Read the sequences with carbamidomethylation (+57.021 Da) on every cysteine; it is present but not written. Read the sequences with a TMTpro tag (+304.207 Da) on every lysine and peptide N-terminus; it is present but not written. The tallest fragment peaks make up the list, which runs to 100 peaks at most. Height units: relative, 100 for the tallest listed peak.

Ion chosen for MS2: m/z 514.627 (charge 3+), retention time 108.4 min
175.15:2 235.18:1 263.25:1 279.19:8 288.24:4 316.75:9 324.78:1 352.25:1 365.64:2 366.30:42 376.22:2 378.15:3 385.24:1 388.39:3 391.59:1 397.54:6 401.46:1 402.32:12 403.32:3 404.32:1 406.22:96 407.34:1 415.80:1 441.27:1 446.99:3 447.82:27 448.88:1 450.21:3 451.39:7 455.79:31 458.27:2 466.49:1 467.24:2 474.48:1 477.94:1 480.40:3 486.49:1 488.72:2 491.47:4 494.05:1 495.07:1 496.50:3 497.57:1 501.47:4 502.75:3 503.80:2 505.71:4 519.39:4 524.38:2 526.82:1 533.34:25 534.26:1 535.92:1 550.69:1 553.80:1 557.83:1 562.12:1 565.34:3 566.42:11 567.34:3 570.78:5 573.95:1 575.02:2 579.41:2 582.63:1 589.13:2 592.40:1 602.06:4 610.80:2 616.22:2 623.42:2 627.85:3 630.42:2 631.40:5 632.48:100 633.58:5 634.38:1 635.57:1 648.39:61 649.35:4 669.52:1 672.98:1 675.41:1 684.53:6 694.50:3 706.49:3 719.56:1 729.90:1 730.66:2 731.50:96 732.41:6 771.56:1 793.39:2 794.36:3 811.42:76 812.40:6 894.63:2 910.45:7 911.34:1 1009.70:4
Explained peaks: 288.24: y2 | 402.32: y3 | 533.34: y4 | 648.39: y5 | 811.42: y6 | 910.45: y7 | 455.79: y7 2+ | 519.39: b2 | 632.48: b3 | 316.75: b3 2+ | 731.50: b4 | 366.30: b4 2+ | 447.82: b5 2+ | 1009.70: b6 | 627.85: b8 2+ | 684.53: b9 2+ | 794.36: y6-NH3 | 501.47: b2-H2O | 491.47: a2 | 406.22: y6 2+ or b1 | 403.32: y3 M+1 | 534.26: y4 M+1 | 633.58: b3 M+1 | 649.35: y5 M+1 | 732.41: b4 M+1 | 812.40: y6 M+1 | 911.34: y7 M+1
Assignment: TLLVYDMNLR (secure, 99%)
Calculated mass: 1540.8608 Da
Cleavages seen: 8 of 9
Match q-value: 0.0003
Species: Homo sapiens
Neutral mass: 1540.859 Da

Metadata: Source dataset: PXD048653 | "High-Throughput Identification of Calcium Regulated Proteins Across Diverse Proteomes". Organism of origin: Homo sapiens. Conditions of this sample: strain: HEK293T; material: cell lysate, soluble fraction after heating; treatment: thermal gradient 42-62 °C (PISA); fraction: 2. Protease for the digest: trypsin. The measurements used Orbitrap Eclipse as the mass spectrometer and CID for fragmentation. Fragment tolerance: 0.5 m/z.